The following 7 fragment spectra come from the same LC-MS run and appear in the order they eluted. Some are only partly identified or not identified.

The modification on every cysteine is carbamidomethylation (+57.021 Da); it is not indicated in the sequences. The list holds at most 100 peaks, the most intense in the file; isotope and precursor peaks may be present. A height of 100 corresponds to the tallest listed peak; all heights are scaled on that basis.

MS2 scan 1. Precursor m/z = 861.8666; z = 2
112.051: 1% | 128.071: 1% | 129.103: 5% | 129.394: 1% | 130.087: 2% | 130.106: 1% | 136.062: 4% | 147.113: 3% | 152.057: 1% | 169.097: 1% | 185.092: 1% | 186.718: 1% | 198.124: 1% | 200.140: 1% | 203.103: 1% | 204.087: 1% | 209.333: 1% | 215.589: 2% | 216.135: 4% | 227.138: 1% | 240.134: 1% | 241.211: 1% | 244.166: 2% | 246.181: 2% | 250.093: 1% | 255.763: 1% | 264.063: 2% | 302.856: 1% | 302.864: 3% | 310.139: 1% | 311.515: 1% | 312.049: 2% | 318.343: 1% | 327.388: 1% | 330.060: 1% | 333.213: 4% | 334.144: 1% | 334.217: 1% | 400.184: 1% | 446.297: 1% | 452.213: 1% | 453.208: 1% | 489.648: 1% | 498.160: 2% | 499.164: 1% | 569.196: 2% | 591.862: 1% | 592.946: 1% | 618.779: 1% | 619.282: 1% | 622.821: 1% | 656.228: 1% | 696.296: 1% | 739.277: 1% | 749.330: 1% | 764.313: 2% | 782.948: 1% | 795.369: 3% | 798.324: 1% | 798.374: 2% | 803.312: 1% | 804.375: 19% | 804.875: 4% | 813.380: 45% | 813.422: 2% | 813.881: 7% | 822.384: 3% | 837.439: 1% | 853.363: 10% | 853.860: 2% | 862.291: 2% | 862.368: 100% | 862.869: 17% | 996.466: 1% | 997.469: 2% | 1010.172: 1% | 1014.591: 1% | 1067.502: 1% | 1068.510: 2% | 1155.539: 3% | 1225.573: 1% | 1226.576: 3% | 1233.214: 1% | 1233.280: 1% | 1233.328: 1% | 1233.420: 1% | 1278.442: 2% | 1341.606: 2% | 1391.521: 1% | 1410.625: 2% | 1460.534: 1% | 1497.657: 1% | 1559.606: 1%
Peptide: KSS(+79.97)DASACSSSEISVK [80%] / KS(+79.97)SDASACSSSEISVK [20%]
The peaks do not settle the modification site.
Organism: Homo sapiens
Peaks accounted for, taking the likeliest candidate: y1 = 147.113, y2 = 246.181, y3 = 333.213, y4 = 446.297, y9 = 996.466, y10 = 1067.502, y12 = 1225.573, b2 = 216.135, b4 = 498.160, b5 = 569.196, b6 = 656.228, b14²⁺ = 739.277, y1-H2O = 129.103, y1-NH3 = 130.087, b2-H2O = 198.124, b4-H3PO4 = 400.184, b14-NH3 = 1460.534, b15-NH3 = 1559.606, y1-H2O isotope = 130.106, y3 isotope = 334.217, b4 isotope = 499.164, y10 isotope = 1068.510

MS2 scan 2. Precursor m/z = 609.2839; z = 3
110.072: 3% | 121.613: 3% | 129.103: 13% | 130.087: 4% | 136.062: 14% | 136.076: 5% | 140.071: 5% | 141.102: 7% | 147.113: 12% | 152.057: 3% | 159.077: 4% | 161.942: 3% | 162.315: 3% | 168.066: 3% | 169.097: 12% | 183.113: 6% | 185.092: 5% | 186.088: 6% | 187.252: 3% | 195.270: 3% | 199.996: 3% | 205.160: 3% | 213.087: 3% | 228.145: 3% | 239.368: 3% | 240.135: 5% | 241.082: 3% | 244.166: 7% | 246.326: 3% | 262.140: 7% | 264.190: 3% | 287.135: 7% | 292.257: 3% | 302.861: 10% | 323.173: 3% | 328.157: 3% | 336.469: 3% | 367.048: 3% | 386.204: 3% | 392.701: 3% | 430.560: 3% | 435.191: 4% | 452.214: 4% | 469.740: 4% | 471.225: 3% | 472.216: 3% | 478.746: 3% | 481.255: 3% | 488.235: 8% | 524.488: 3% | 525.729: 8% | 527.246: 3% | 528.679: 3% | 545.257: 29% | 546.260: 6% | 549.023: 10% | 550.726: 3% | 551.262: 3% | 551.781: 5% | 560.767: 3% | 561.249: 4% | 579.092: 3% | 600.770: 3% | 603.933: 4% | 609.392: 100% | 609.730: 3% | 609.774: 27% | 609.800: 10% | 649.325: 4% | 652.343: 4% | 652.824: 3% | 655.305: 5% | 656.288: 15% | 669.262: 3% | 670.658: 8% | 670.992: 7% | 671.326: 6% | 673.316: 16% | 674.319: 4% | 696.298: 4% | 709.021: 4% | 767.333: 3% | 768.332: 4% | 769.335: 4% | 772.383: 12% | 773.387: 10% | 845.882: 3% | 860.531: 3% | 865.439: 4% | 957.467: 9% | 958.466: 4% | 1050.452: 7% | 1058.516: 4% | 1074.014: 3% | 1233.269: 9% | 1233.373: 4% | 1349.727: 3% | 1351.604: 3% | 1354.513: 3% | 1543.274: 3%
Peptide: NTSKGT(+79.97)VTGQVQGPEDK [50%] / NTS(+79.97)KGTVTGQVQGPEDK [25%] / NT(+79.97)SKGTVTGQVQGPEDK [25%]
The peaks do not settle the modification site.
Organism: Homo sapiens
Peaks accounted for, taking the likeliest candidate: y1 = 147.113, y2 = 262.140, y4 = 488.235, y5 = 545.257, y6 = 673.316, y7 = 772.383, y9 = 957.467, y10 = 1058.516, b6 = 669.262, b7 = 768.332, b8²⁺ = 435.191, y1-H2O = 129.103, y1-NH3 = 130.087, y5-H2O = 527.246, y6-H2O = 655.305, y6-NH3 = 656.288, y6-H2O²⁺ = 328.157, y13-H3PO4²⁺ = 649.325, b5-NH3 = 471.225, b8-H3PO4²⁺ = 386.204, b10-H3PO4²⁺ = 478.746, internal-TGQ = 287.135, y5 isotope = 546.260, y6 isotope = 674.319, b7 isotope = 769.335, y7 isotope = 773.387, y9 isotope = 958.466

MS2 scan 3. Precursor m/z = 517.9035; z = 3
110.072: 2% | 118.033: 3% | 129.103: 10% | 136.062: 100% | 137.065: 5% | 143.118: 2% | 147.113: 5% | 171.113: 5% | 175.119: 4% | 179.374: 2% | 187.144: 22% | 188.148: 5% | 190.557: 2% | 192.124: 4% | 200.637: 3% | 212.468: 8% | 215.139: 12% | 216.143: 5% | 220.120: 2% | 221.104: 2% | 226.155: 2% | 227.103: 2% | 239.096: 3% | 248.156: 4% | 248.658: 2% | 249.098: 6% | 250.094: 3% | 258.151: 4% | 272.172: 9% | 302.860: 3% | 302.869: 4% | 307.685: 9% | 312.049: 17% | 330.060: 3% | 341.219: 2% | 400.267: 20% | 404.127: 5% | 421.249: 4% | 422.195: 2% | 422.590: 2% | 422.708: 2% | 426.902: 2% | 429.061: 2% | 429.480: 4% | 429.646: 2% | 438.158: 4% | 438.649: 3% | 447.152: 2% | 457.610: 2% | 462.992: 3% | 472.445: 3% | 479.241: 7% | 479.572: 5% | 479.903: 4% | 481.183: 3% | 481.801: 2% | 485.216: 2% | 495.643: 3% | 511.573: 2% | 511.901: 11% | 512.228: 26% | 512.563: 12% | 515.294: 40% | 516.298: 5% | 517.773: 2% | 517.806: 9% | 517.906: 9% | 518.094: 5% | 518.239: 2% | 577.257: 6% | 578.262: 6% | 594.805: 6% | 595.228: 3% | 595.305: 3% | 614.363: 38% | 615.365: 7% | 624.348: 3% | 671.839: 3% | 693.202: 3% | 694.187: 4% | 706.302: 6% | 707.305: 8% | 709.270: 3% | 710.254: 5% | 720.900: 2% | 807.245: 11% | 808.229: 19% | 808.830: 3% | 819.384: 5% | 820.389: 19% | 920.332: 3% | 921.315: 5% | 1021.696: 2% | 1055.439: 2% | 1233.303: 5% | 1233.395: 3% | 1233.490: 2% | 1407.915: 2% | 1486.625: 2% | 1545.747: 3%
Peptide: QHS(+79.97)YDNIVDKPR [75%] / QHSY(+79.97)DNIVDKPR [20%]
The peaks do not settle the modification site.
Organism: Homo sapiens
Peaks accounted for, taking the likeliest candidate: y1 = 175.119, y2 = 272.172, y3 = 400.267, y3²⁺ = 200.637, y4 = 515.294, y4²⁺ = 258.151, y5 = 614.363, y5²⁺ = 307.685, y7²⁺ = 421.249, y3-NH3²⁺ = 192.124, y10-H3PO4²⁺ = 594.805, b2-NH3 = 249.098, b5-H2O = 693.202, b5-NH3 = 694.187, b6-H2O = 807.245, b6-NH3 = 808.229, b6-H2O²⁺ = 404.127, b7-H2O = 920.332, b7-NH3 = 921.315, precursor-H2O³⁺ = 511.901, precursor-NH3³⁺ = 512.228, precursor³⁺ = 517.906, imm H = 110.072, precursor-NH3³⁺ isotope = 512.563, y4 isotope = 516.298, precursor³⁺ isotope = 518.239, y10-H3PO4²⁺ isotope = 595.305, y5 isotope = 615.365

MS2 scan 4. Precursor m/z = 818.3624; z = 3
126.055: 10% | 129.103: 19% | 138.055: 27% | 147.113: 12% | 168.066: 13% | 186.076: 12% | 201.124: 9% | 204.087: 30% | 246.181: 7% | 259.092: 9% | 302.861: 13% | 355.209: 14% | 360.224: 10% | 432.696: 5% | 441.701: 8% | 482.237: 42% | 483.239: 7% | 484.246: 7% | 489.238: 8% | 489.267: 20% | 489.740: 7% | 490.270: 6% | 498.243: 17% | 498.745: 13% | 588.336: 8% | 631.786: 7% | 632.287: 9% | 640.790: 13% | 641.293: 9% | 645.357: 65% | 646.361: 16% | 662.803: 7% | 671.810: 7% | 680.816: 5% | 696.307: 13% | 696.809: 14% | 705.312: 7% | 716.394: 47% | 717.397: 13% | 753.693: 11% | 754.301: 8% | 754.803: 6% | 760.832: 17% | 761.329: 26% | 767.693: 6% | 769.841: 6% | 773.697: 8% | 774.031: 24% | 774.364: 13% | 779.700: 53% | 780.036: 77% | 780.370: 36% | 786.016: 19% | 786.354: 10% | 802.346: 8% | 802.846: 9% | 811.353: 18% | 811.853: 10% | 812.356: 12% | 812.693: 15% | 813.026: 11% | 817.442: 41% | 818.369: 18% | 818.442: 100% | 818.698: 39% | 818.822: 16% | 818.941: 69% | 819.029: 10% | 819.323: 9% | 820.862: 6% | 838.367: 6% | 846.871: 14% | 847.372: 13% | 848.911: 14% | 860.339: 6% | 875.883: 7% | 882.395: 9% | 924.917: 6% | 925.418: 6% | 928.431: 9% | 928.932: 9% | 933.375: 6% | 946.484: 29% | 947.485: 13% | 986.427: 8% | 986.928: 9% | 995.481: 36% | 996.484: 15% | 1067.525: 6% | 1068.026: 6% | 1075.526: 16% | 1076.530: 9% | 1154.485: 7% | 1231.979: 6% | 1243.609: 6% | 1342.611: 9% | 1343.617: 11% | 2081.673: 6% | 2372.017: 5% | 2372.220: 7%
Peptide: KSEHPESSLSS(+79.97)EEETAGVENVK [99%]
Mods: phosphorylation on S11
Elemental formula: C97H158N27O45P
Precursor error: +0.4 ppm
Intensity explained: 36%
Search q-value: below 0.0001
Organism: Homo sapiens
Peaks accounted for: y1 = 147.113, y2 = 246.181, y3 = 360.224, y4 = 489.267, y5 = 588.336, y6 = 645.357, y7 = 716.394, y9 = 946.484, y10 = 1075.526, y18²⁺ = 986.427, b4 = 482.237, b8 = 882.395, b8²⁺ = 441.701, b9 = 995.481, b9²⁺ = 498.243, b13²⁺ = 754.301, b17²⁺ = 933.375, y1-H2O = 129.103, y13-H3PO4²⁺ = 680.816, y15-H2O²⁺ = 820.862, y21-NH3²⁺ = 1154.485, b8-H2O²⁺ = 432.696, b9-H2O²⁺ = 489.238, b12-H3PO4²⁺ = 640.790, b13-H3PO4²⁺ = 705.312, b14-H3PO4²⁺ = 769.841, b15-H2O²⁺ = 860.339, internal-SL = 201.124, internal-EE = 259.092, b4 isotope = 483.239, b9-H2O²⁺ isotope = 489.740, y4 isotope = 490.270, b9²⁺ isotope = 498.745, b12-H3PO4²⁺ isotope = 641.293, y6 isotope = 646.361, y7 isotope = 717.397, b13²⁺ isotope = 754.803, y9 isotope = 947.485, y18²⁺ isotope = 986.928, b9 isotope = 996.484, y10 isotope = 1076.530

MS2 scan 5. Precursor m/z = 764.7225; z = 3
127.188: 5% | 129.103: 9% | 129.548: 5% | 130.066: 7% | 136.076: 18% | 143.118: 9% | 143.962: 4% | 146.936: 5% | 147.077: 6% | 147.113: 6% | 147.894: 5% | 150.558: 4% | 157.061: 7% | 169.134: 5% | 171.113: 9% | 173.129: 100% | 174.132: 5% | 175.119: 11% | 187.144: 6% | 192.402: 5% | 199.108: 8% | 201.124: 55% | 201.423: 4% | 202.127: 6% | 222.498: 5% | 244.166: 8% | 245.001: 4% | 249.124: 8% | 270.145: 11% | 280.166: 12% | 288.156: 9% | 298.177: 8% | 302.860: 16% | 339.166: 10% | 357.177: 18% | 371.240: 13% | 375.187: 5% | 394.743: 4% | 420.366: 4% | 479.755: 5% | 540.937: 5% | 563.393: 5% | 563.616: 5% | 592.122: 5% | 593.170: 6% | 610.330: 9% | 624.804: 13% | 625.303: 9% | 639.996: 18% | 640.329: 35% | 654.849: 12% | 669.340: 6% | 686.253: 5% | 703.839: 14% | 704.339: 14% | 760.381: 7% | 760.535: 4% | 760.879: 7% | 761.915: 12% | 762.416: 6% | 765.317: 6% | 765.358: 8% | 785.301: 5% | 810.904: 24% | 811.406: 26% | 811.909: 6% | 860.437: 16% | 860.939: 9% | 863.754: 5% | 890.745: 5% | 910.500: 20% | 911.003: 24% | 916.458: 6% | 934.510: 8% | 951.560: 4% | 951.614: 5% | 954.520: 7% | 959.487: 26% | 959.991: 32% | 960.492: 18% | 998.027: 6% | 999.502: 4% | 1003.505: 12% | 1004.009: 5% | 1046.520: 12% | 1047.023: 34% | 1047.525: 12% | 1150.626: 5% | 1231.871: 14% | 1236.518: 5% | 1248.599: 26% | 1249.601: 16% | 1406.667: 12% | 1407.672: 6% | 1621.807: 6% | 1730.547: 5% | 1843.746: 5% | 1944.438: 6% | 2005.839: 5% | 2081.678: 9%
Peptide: SLSSPTVTLSAPLEGAKDS(+79.97)PVR [90%]
Mods: phosphorylation on S19
Elemental formula: C95H163N26O37P
Precursor error: +2.0 ppm
Intensity explained: 58%
Organism: Homo sapiens
Peaks accounted for: y1 = 175.119, y3 = 371.240, y11 = 1248.599, y11²⁺ = 624.804, y13 = 1406.667, y13²⁺ = 703.839, y14²⁺ = 760.381, y15²⁺ = 810.904, y16²⁺ = 860.437, y18²⁺ = 959.487, y20²⁺ = 1046.520, b2 = 201.124, b3 = 288.156, b4 = 375.187, y11-H3PO4 = 1150.626, y13-H3PO4²⁺ = 654.849, y15-H3PO4²⁺ = 761.915, y18-H3PO4²⁺ = 910.500, b3-H2O = 270.145, b4-H2O = 357.177, a2 = 173.129, internal-PT-CO = 171.113, internal-PT = 199.108, internal-PTV-H2O = 280.166, internal-PTV = 298.177, a2 isotope = 174.132, b2 isotope = 202.127, y11²⁺ isotope = 625.303, y13²⁺ isotope = 704.339, y14²⁺ isotope = 760.879, y15-H3PO4²⁺ isotope = 762.416, y15²⁺ isotope = 811.406, y15²⁺ 2nd isotope = 811.909, y16²⁺ isotope = 860.939, y18-H3PO4²⁺ isotope = 911.003, y18²⁺ isotope = 959.991, y18²⁺ 2nd isotope = 960.492, y11 isotope = 1249.601, y13 isotope = 1407.672

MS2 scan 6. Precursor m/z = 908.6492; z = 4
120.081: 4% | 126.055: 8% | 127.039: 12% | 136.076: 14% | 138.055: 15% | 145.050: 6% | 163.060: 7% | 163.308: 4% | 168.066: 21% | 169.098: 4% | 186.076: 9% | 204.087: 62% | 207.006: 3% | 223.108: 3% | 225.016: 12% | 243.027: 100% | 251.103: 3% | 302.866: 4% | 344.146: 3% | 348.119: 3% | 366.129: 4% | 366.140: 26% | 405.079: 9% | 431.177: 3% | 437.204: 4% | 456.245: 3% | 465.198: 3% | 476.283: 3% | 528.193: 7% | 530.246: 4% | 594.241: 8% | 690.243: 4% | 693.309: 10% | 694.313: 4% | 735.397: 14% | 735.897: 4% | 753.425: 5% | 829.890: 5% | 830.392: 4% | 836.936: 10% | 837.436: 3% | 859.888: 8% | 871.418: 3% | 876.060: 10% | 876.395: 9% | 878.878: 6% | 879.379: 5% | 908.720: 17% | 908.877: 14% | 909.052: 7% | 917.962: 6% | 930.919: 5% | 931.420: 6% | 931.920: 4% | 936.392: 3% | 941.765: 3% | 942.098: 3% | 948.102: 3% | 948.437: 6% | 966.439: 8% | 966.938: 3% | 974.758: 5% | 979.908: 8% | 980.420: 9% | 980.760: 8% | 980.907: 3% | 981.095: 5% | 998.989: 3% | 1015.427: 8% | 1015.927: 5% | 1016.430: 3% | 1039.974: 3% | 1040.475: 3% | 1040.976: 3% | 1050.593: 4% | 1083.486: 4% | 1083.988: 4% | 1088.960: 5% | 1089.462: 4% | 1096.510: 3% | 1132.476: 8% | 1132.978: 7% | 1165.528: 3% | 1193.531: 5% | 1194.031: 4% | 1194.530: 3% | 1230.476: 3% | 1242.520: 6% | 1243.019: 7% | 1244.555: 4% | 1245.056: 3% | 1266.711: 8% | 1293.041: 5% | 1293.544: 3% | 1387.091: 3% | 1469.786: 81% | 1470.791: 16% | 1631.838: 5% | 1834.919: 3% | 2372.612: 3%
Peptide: YSDVEVPASVTGYSFASDGDSGTCSPLRHS(+79.97)FQK [35%] / YSDVEVPASVTGYSFASDGDSGTCS(+79.97)PLRHSFQK [35%] / YSDVEVPASVTGYSFASDGDS(+79.97)GTCSPLRHSFQK [10%]
The peaks do not settle the modification site.
Organism: Homo sapiens
Peaks accounted for, taking the likeliest candidate: y15²⁺ = 878.878, y16²⁺ = 936.392, y17²⁺ = 979.908, y18²⁺ = 1015.427, y19²⁺ = 1088.960, y20²⁺ = 1132.476, y22²⁺ = 1242.520, y23²⁺ = 1293.041, b2 = 251.103, b3 = 366.129, b4 = 465.198, b5 = 594.241, b6 = 693.309, y15-H3PO4²⁺ = 829.890, y17-H3PO4²⁺ = 930.919, y18-H3PO4²⁺ = 966.439, y19-H3PO4²⁺ = 1039.974, y20-H3PO4²⁺ = 1083.486, y22-H3PO4²⁺ = 1193.531, b3-H2O = 348.119, a2 = 223.108, a4 = 437.204, imm F = 120.081, imm Y = 136.076, b6 isotope = 694.313, y15-H3PO4²⁺ isotope = 830.392, y15²⁺ isotope = 879.379, y17-H3PO4²⁺ isotope = 931.420, y17-H3PO4²⁺ 2nd isotope = 931.920, y18-H3PO4²⁺ isotope = 966.938, y18²⁺ isotope = 1015.927, y18²⁺ 2nd isotope = 1016.430, y19-H3PO4²⁺ isotope = 1040.475, y19-H3PO4²⁺ 2nd isotope = 1040.976, y20-H3PO4²⁺ isotope = 1083.988, y19²⁺ isotope = 1089.462, y20²⁺ isotope = 1132.978, y22-H3PO4²⁺ isotope = 1194.031, y22-H3PO4²⁺ 2nd isotope = 1194.530, y22²⁺ isotope = 1243.019, y23²⁺ isotope = 1293.544

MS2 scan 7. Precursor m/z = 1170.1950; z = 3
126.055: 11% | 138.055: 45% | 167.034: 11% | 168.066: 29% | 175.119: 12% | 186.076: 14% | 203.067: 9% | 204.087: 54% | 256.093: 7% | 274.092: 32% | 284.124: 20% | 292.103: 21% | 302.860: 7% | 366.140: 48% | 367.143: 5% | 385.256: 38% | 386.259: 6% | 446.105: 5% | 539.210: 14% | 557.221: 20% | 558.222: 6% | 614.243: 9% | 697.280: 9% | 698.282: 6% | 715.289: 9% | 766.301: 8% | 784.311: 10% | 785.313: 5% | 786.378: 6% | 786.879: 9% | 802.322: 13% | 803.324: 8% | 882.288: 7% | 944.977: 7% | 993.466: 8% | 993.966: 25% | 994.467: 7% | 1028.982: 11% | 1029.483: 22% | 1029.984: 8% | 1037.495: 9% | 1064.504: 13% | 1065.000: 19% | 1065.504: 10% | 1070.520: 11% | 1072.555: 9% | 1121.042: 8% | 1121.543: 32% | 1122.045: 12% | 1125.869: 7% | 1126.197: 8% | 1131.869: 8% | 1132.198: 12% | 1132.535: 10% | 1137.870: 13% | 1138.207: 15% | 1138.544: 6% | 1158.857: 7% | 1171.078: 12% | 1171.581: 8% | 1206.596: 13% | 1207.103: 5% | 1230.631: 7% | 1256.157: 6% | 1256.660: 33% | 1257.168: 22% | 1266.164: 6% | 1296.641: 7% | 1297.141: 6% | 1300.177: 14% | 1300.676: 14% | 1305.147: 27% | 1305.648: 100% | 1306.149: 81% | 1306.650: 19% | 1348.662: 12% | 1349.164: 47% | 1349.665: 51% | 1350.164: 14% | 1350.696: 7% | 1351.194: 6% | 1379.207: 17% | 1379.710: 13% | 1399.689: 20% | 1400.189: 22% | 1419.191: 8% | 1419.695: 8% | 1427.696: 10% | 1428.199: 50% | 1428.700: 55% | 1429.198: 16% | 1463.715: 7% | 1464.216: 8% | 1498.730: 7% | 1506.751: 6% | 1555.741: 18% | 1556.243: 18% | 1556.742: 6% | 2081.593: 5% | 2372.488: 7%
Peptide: DSVDS(+79.97)AGTSPTAVLAAGEEVGAGGGPGGGRPGAGT(+79.97)PLR [85%]
Mods: phosphorylation on S5 and phosphorylation on T35
Elemental formula: C138H228N44O59P2
Precursor error: -1.0 ppm
Intensity explained: 22%
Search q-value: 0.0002
Organism: Homo sapiens
Peaks accounted for: y1 = 175.119, y3 = 385.256, y18²⁺ = 786.378, y22²⁺ = 993.466, y23²⁺ = 1028.982, y24²⁺ = 1064.504, y25²⁺ = 1121.042, y29²⁺ = 1305.147, y30²⁺ = 1348.662, y32²⁺ = 1427.696, b2 = 203.067, y29-H3PO4²⁺ = 1256.157, y29-NH3²⁺ = 1296.641, y32-NH3²⁺ = 1419.191, b3-H2O = 284.124, b6-H3PO4 = 557.221, b7-H3PO4 = 614.243, b8-H3PO4 = 715.289, b9-H3PO4 = 802.322, b9-H2O = 882.288, y3 isotope = 386.259, b6-H3PO4 isotope = 558.222, y18²⁺ isotope = 786.879, b9-H3PO4 isotope = 803.324, y23²⁺ isotope = 1029.483, y23²⁺ 2nd isotope = 1029.984, y24²⁺ isotope = 1065.000, y24²⁺ 2nd isotope = 1065.504, y29-NH3²⁺ isotope = 1297.141, y32-NH3²⁺ isotope = 1419.695

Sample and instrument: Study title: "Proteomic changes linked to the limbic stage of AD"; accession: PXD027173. Sample source (organism): Homo sapiens. Conditions of this sample: material: brain tissue, entorhinal cortex; clinical group: Alzheimer's disease (Braak stage III-IV); extract: Fe(III)-IMAC phosphopeptide enrichment. Digestion of the proteins employed trypsin. The measurements used Q Exactive HF as the mass spectrometer and HCD for fragmentation.